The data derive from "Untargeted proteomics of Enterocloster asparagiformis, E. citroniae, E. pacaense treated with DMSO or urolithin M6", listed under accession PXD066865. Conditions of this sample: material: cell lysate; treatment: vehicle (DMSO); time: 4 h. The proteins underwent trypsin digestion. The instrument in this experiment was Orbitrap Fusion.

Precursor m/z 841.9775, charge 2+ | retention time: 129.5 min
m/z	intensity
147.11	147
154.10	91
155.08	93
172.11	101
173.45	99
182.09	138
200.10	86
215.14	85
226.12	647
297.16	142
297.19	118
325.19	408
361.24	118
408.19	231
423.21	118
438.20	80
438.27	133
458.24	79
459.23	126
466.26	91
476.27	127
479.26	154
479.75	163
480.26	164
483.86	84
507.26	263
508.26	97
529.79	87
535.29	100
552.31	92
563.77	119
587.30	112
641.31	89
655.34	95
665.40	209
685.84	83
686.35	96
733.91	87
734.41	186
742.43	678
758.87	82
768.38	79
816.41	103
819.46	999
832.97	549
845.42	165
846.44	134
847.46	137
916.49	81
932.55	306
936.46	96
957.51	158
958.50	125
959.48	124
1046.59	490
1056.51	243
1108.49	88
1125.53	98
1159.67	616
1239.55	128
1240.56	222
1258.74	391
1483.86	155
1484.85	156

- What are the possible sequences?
  QAPQVLNLPFVDTIK - 0.99

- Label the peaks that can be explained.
    819.46 y_7
  742.43 y_13^2+
  226.12 int PQ
  1159.67 y_10
  832.97 parent-H2O^2+
  1046.59 y_9
  325.19 int PQV
  1258.74 y_11
  932.55 y_8
  507.26 b_5-NH3
  408.19 b_4-NH3
  665.40 int PQVLNL
  1484.85 y_13 13C
  1483.86 y_13
  147.11 y_1
  297.16 b_3
  182.09 b_2-H2O
  438.27 int PQVL
  476.27 y_4
  459.23 int PFVD
  361.24 y_3
  172.11 a_2
  552.31 int PQVLN
  200.10 b_2
  215.14 int TI

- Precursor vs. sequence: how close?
  The calculated value is m/z 841.9774, and the resulting error is +0.1 ppm.